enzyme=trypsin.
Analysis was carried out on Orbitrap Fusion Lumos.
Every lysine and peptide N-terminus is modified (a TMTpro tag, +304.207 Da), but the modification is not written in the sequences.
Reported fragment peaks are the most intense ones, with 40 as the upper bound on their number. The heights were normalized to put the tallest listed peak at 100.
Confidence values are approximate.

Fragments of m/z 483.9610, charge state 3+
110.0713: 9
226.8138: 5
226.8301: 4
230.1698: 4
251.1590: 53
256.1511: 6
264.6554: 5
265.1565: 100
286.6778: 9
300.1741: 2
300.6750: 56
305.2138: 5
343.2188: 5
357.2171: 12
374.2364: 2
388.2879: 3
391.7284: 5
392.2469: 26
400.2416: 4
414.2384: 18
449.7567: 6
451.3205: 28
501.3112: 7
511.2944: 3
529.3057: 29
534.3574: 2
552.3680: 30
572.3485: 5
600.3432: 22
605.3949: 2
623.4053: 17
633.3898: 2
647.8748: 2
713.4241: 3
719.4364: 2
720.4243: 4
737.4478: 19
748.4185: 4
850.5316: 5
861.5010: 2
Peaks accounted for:
immonium H 110.07
b2-H2O²⁺ 256.15
b2²⁺ 265.16
b3²⁺ 300.68
tag ion 305.21
b4²⁺ 357.22
b1 392.25
b5²⁺ 414.24
b6²⁺ 449.76
y1 451.32
a2 501.31
b2-H2O 511.29
b2 529.31
y2-H2O 534.36
y2 552.37
a3 572.35
b3 600.34
y3-H2O 605.39
y3 623.41
b4 713.42
y4-H2O 719.44
y4-NH3 720.42
y4 737.45
y5 850.53
Proposed sequence: SHALNATK, 0.99
Mods: only the fixed ones; Monoisotopic mass: 1448.8597 Da; Error: +1.0 ppm; Cleavages seen: 7 of 7; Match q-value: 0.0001; Neutral mass: 1448.861 Da; Stretches of unproven order: none